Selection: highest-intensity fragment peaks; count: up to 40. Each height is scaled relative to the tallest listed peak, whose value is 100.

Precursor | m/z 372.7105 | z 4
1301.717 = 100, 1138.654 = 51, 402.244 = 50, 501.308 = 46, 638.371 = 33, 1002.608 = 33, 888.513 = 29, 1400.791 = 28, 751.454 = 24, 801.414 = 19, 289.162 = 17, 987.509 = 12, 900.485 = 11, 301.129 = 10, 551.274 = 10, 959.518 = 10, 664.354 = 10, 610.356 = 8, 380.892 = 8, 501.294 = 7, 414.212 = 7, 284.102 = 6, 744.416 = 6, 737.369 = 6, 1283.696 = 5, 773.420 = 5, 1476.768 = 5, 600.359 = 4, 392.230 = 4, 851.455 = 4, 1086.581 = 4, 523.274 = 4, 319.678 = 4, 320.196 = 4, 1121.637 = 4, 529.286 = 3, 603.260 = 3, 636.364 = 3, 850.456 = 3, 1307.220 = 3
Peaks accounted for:
289.162  y3 +GGR
402.244  y4 +L
501.308  y5 +V
638.371  y6 +H
751.454  y7 +L
888.513  y8 +H
1138.654  y10 +HI
1301.717  y11 +Y
1400.791  y12 +V
737.369  b6
850.456  b7 +L
987.509  b8 +H
1086.581  b9 +V
1121.637  y10-NH3
959.518  a8
744.416  parent^2+
301.129  YH internal
414.212  YHI internal
501.294  HIHL internal
551.274  YHIH internal
Putative IDs: {"SVYHIHLHVLGGR": 0.50, "SVYHLHIHVLGGR": 0.50}
These differ only by I and L, which have the same mass.

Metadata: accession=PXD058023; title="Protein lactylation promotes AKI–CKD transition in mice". This one is from Mus musculus. Recorded for this sample: material: kidney. The enzyme used for digestion was trypsin. The instrument used was timsTOF Pro. Peaks come from MaxQuant's processed lists, in which most multiply charged fragments are given as 1+.